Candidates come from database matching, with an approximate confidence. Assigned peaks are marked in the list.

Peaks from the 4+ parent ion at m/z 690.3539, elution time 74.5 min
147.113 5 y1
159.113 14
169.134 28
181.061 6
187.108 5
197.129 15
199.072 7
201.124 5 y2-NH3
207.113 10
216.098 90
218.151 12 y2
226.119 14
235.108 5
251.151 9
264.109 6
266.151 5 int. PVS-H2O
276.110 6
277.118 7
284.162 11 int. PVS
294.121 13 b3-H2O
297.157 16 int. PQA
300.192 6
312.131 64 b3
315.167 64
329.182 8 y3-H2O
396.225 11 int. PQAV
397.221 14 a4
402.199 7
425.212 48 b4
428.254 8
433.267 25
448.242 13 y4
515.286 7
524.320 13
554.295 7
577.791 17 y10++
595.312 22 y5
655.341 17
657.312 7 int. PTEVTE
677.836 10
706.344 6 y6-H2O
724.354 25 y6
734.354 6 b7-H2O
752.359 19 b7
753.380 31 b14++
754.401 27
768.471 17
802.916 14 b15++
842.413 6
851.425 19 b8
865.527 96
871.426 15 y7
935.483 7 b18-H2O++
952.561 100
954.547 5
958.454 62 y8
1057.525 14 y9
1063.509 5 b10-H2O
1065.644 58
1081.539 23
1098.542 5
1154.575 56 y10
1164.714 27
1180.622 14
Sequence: SSHLPTEVTEKPQAVPVSFEFTEAK - secure, 99%
PTMs: none
Molecular formula: C124H192N30O41
Monoisotopic mass: 2757.3861 Da
Error: +0.1 ppm
Backbone bonds with an ion: 14 of 24
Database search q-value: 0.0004
From protein: Microtubule-associated protein 1B (Map1b, P15205)
Protein positions: 1338-1362
Species: Rattus norvegicus
Measured neutral mass: 2757.386 Da
Stretches of unproven order: S1-H3, P5-E7, T9-A14, T22-E23
Probably mixed in: SQVISPPLAQAIR (2+), giving b2 216.098, b3 315.167, b4 428.254, b5 515.286, y7 768.471, y8 865.527, y9 952.561, y10 1065.644, y11 1164.714

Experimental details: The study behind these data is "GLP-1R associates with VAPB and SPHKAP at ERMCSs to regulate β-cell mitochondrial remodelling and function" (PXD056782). Species sampled: Rattus norvegicus. Recorded for this sample: material: beta cell line (insulinoma cells); extract: anti-FLAG co-immunoprecipitate, on-bead tryptic digest. Protein digestion was performed with trypsin. Acquired on Q Exactive with HCD.